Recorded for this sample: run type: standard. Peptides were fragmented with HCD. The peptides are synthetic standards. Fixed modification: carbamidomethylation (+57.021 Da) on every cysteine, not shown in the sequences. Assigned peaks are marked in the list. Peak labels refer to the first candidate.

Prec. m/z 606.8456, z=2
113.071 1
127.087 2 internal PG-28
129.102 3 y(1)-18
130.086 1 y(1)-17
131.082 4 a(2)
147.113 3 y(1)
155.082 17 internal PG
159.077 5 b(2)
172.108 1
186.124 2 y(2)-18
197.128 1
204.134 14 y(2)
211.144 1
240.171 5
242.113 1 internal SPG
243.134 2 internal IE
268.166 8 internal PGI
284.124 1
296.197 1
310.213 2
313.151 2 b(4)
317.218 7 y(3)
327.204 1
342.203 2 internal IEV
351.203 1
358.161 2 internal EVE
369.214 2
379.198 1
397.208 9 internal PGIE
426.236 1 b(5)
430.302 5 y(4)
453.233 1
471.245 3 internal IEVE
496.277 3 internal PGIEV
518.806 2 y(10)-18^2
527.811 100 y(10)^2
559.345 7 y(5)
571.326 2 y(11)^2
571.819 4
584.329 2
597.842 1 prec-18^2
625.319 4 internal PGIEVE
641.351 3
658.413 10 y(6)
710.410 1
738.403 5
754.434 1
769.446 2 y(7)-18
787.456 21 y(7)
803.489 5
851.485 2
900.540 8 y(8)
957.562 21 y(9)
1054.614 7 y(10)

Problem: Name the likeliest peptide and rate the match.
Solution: ASPGIEVELLGK, firm, 99%